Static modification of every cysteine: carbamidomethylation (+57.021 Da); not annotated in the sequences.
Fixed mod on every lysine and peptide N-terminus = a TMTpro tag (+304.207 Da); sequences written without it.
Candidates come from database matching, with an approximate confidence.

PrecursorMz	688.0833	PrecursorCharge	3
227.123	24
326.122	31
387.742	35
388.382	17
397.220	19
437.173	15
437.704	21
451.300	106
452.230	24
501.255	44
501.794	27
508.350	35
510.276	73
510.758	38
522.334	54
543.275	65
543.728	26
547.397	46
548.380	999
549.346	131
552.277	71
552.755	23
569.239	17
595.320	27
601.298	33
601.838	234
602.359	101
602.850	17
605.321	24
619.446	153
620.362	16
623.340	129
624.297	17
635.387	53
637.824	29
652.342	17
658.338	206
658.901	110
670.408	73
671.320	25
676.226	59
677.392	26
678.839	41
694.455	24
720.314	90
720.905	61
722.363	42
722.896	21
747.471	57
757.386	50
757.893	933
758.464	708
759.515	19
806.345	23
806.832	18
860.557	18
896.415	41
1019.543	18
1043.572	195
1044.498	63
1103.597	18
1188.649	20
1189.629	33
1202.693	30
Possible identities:
  IENVETLVLQAPK	probable
PTMs: only the fixed ones
Elemental formula: C81[13C]14H162N18[15N]4O27
Error: -2.4 ppm
Bonds covered: 5 of 12
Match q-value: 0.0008
Protein: Kinesin-like protein KIF20A (KIF20A, O95235)
Residues: 90-102
Protein's organism: Homo sapiens
Measured neutral mass: 2061.228 Da
Order not shown by the fragments: I1-E2, N3-L7, Q10-A11, P12-K13
Fragment matches:
- 548.380: y2
- 747.471: y4
- 860.557: y5
- 758.464: y11²⁺
- 1103.597: b7
- 1202.693: b8

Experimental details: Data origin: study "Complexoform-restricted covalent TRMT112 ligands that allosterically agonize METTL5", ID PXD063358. The sample material stems from Homo sapiens. The sample: strain: Ramos; material: cells; extract: streptavidin enrichment of probe-labelled proteins (protein-directed ABPP); method: TMT multiplex, MS3, Orbitrap; multiplexed conditions: DMSO or competitors FWG-1A, FWG-1B, FWG-2A, FWG-2B (50 µM, 3 h) followed by alkyne probes FWG-3A, FWG-3B, FWG-4A, FWG-4B (10 µM, 1 h); fraction: 07. Proteins were subjected to digestion with trypsin. MS2 fragmentation method: CID.